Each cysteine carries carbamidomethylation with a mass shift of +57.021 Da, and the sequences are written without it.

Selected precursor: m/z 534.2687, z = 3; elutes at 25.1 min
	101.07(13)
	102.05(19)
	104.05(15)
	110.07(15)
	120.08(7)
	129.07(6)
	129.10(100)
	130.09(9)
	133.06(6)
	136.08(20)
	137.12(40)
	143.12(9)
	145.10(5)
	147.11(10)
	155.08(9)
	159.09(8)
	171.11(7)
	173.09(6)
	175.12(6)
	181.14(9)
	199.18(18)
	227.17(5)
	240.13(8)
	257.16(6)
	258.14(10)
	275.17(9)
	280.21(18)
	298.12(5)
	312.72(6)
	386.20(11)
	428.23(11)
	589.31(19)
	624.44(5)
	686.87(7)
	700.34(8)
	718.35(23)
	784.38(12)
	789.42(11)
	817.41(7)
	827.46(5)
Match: [-17.0265]-QKKESEAVEWQQK
Confidence: 0.99
Chemical formula: C70H109N19O24
Monoisotopic mass: 1599.7893 Da
Matched intensity: 52%
Precursor neutral mass: 1599.784 Da
Identified fragments:
129.10,y1-H2O+
718.35,y5+
102.05,immonium E
589.31,y4+
101.07,immonium Q
784.38,b7+
386.20,y3-NH3+
258.14,y2-NH3+
147.11,y1+
130.09,y1-NH3+
275.17,y2+
159.09,immonium W
700.34,y5-H2O+
240.13,b2+
817.41,y6+
257.16,y2-H2O+

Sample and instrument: Sample: Homo sapiens. Conditions of this sample: material: cell lysate; method: SILAC, Q Exactive; silac pair: MCF-10A vs MCF-7. Digestion was done with trypsin. Dissociation method: HCD.